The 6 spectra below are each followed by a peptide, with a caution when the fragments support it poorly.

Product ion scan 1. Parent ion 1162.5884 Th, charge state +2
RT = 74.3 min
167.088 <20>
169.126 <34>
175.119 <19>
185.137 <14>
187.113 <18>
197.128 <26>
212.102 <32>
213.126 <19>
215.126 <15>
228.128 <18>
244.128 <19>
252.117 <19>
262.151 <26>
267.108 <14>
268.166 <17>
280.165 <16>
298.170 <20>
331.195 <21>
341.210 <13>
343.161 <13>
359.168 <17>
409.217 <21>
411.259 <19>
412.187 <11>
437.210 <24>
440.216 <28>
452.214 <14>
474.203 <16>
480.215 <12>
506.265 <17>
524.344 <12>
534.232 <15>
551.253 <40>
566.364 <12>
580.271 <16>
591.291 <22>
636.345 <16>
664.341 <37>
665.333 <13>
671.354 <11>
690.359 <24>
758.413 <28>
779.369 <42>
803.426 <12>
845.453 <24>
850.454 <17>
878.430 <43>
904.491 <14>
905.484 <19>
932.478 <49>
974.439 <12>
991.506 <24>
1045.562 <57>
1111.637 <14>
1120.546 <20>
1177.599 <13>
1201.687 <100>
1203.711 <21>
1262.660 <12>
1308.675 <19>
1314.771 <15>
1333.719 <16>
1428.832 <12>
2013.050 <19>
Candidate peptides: {"LGEHNIDVLEGNEQFINAAKI": "75%"}
Observed mass: 2323.162 Da
Fragment matches: a4 409.22, b4 437.21, b5-NH3 534.23, b5 551.25, a6 636.35, b6 664.34, b7 779.37, b8 878.43, b9 991.51, b10 1120.55, b11 1177.60

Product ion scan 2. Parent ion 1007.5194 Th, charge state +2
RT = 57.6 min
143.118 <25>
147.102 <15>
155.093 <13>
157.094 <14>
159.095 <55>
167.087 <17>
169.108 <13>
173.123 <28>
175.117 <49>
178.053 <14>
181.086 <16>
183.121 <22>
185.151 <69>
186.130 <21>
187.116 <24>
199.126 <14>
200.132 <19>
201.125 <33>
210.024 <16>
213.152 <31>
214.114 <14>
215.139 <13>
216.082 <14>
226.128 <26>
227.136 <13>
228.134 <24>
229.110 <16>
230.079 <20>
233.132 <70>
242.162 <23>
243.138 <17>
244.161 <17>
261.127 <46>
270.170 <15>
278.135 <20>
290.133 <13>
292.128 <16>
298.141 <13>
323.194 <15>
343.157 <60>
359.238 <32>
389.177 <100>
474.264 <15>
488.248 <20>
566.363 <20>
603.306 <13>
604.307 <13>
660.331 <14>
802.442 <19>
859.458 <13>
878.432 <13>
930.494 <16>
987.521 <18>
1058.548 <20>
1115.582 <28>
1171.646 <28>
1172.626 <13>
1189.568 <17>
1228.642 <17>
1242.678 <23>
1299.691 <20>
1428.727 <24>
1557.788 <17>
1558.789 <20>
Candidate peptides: no confident match
Observed mass: 2013.024 Da

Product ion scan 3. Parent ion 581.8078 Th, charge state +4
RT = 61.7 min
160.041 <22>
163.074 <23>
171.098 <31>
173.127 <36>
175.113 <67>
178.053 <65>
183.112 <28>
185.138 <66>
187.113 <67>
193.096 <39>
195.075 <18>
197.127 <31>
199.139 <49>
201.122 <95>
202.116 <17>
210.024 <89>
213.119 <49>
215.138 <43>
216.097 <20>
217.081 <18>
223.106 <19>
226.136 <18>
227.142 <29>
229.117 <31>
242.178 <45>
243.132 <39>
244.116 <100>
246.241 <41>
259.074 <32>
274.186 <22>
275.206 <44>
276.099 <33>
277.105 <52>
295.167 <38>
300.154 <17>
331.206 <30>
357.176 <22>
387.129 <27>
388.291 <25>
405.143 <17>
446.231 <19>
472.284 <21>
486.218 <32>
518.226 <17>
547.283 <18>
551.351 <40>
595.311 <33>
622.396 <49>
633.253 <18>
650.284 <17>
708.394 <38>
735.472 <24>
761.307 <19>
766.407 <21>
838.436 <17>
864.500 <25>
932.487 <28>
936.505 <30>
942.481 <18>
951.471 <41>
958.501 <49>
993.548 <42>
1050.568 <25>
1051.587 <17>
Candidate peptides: {"[+57.0215]-ADLEM[+15.9949]QIESLKEELAYLKK": "40%", "ADLE[+57.0215]M[+15.9949]QIESLKEELAYLKK": "15%", "AD[+57.0215]LEM[+15.9949]QIESLKEELAYLKK": "15%"}
Observed mass: 2323.202 Da
Fragment matches under the best match: a2 216.10, y2 275.21, b3 357.18, y3 388.29, b4 486.22, y4 551.35, y5 622.40, b5 633.25, y6 735.47, b6 761.31, y8 993.55

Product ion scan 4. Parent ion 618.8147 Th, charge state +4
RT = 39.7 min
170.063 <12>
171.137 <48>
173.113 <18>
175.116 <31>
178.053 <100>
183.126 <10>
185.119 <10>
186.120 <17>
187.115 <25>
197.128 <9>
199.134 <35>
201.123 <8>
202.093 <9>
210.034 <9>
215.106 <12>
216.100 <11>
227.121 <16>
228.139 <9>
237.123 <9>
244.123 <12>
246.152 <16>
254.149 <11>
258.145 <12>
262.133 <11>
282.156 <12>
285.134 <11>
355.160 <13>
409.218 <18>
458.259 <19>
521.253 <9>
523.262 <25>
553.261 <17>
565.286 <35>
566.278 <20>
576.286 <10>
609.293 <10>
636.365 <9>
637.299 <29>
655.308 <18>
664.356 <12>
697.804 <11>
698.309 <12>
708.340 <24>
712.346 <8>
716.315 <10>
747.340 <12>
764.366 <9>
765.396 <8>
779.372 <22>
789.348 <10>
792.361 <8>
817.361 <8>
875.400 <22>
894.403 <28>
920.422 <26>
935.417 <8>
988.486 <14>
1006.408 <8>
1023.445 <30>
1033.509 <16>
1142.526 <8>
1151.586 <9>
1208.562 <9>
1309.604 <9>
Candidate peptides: {"QLFH[+57.0215]PEQLITGKEDAANNYAR": "35%", "[+57.0215]-QLFHPEQLITGKEDAANNYAR": "30%"}
Observed mass: 2471.230 Da
Fragment matches under the best match: y1 175.12, y2 246.15, y4++ 262.13, internal-PEQ 355.16, y3 409.22, y4 523.26, b14+++ 565.29, b4-NH3 566.28, y5 637.30, y12++ 655.31, y6 708.34, y7 779.37, b6-NH3 792.36, y8 894.40, b7-NH3 920.42, y9-NH3 1006.41, y9 1023.45, b8-NH3 1033.51, y11 1208.56, y12 1309.60

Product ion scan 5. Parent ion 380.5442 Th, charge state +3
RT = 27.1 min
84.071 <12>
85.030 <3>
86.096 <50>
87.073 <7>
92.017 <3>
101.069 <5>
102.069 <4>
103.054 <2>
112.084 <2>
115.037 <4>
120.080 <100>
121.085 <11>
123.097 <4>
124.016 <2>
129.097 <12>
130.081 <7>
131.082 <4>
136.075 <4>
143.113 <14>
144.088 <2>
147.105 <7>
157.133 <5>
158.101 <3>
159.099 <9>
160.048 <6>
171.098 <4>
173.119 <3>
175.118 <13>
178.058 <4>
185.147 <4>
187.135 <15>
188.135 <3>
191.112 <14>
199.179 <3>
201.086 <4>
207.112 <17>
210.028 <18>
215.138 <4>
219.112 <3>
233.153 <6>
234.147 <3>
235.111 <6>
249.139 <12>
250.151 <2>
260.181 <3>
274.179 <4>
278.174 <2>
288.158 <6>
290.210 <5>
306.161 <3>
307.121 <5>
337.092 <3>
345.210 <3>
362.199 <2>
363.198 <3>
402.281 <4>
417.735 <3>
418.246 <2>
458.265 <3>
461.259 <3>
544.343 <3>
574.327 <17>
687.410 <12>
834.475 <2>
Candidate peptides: {"FASFID[+57.0215]KVR": "75%"}
Observed mass: 1138.611 Da
Fragment matches: Imm-L/I 86.10, Imm-F 120.08, Imm-F isotope 121.09, y1 175.12, b2 219.11, y3 402.28, y7++ 461.26, y4 574.33, y5 687.41, y6 834.48

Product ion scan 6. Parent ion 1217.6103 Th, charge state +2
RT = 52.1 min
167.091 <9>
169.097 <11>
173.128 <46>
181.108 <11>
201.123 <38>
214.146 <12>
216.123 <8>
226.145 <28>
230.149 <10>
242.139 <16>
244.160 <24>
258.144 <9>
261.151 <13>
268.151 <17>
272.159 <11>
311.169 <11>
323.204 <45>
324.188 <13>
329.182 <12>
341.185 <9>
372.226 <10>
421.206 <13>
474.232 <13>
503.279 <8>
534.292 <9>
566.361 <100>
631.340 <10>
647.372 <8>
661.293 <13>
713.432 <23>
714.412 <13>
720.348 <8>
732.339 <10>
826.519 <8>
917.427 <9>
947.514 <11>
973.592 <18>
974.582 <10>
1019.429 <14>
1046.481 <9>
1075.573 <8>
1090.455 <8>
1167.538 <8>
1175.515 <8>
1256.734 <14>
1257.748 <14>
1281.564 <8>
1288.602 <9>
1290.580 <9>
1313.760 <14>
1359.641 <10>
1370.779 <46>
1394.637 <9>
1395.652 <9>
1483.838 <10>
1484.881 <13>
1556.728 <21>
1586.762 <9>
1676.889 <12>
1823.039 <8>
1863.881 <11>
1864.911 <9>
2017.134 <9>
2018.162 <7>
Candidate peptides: {"[+57.0215]-LASYLDKVQALEEANNDLENK": "70%"}
Observed mass: 2433.206 Da
Fragment matches: y2 261.15, b3-H2O 311.17, b3 329.18, b4-H2O 474.23, y4 503.28, b6 720.35, y6 732.34, y8 917.43, b8 947.51, y9 1046.48, b9 1075.57, y10 1175.52, y11 1288.60, y12 1359.64, y14 1586.76

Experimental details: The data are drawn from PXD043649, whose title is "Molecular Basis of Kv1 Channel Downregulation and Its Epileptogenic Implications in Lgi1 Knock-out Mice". The sample material stems from Mus musculus. Protein digestion was performed with trypsin. These spectra were measured on Q Exactive.